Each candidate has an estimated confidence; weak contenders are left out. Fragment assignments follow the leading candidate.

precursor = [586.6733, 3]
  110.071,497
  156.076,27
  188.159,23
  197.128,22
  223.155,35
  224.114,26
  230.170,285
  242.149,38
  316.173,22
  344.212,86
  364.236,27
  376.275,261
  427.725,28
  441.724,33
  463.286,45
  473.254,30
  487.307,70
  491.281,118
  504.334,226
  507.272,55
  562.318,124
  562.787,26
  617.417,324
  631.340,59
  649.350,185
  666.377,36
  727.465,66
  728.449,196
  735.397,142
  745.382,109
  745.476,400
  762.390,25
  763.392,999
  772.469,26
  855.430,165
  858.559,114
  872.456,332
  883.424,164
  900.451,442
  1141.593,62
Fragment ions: 110.07: imm. H, 230.17: cleaved tag, 242.15: int. IQ, 344.21: b1, 376.28: y1, 441.72: b6-H2O++, 463.29: a2, 487.31: y2-NH3, 491.28: b2, 504.33: y2, 507.27: b7++, 562.32: b3, 562.79: b8-NH3++, 617.42: y3, 631.34: b4-H2O, 649.35: b4, 727.47: y4-H2O, 728.45: y4-NH3, 735.40: a5, 745.38: b5-H2O, 745.48: y4, 763.39: b5, 858.56: y5, 872.46: a6, 883.42: b6-NH3, 900.45: b6, 1141.59: b8
Rank 1: [TMT6plex]-NFASNHIQLQK[TMT6plex]
Certainty: 99%
Not ruled out: n/a
Mods: a TMT 6/10/11-plex tag on the N-terminus and a TMT 6/10/11-plex tag on K11 | Formula: C73[13C]8H130N20[15N]2O21 | Theoretical neutral mass: 1756.9990 Da | Precursor mass error: -0.5 ppm | Matched intensity: 92% | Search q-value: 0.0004 | Protein's organism: Mus musculus | Precursor neutral mass: 1756.998 Da

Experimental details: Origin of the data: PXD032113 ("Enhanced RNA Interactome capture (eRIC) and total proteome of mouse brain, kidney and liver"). Taxon: Mus musculus. Ex vivo enhanced RNA interactome capture (eRIC) was used to define the RNA-bound proteomes of mouse brain, kidney and liver, comparing UV-crosslinked organ cryosections with non-crosslinked controls and with the total proteome input. The sample: strain: C57BL/6J; genotype: wild type. Digestion protease: trypsin. Acquired on Orbitrap Fusion Lumos.